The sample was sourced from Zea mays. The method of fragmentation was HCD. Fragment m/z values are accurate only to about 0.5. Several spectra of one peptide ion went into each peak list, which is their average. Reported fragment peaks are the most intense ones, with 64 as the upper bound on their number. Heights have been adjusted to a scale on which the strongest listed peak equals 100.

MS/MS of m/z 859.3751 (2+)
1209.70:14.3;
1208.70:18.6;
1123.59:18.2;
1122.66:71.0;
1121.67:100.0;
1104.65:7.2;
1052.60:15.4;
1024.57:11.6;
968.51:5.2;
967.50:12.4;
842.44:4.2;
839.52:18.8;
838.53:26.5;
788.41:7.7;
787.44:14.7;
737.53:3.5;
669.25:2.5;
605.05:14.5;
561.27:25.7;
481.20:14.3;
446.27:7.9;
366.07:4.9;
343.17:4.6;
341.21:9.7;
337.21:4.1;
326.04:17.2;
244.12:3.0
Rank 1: TGS[Phospho]PSSPGESASGTFIR, probability 80%; else T[Phospho]GSPSSPGESASGTFIR, probability 5%
Assigned peaks for the leading candidate: 838.53 (y8); 1024.57 (y10); 1121.67 (y11); 561.27 (y11++); 1208.70 (y12); 605.05 (y12++); 326.04 (b3); 1104.65 (y11-NH3); 967.50 (y9 or b10); 1122.66 (y11 isotope); 1209.70 (y12 isotope)